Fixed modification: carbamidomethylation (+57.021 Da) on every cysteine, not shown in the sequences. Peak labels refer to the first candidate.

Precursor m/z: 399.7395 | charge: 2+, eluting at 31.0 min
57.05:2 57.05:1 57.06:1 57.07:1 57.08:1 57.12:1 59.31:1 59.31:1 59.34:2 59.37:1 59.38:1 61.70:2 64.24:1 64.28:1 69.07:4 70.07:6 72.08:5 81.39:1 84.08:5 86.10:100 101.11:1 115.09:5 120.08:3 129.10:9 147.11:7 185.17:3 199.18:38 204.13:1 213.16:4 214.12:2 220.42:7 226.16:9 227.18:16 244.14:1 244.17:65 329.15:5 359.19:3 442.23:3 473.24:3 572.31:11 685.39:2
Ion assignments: 86.10 imm L/I | 244.17 y2 | 199.18 a2 | 227.18 b2 | 572.31 y5 | 226.16 y2-18 | 129.10 y1-18 | 147.11 y1 | 70.07 imm P | 84.08 imm K-17 | 329.15 internal VND | 72.08 imm V | 213.16 internal LV | 442.23 internal LVND | 473.24 y4 | 185.17 internal LV-28 | 359.19 y3 | 685.39 y6 | 214.12 internal VN | 101.11 imm K
Leading candidate: ILVNDPK (prob. 0.99)
Modifications: none; Chemical formula: C36H63N9O11; Bond coverage: 6 of 6; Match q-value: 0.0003; Neutral mass: 797.464 Da; Order not fixed by the main ion series: none

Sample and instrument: Material from Drosophila melanogaster was analysed. Recorded for this sample: material: flight muscle. Cleavage enzyme: trypsin. Tandem mass spectra were obtained on Q Exactive HF by means of HCD fragmentation.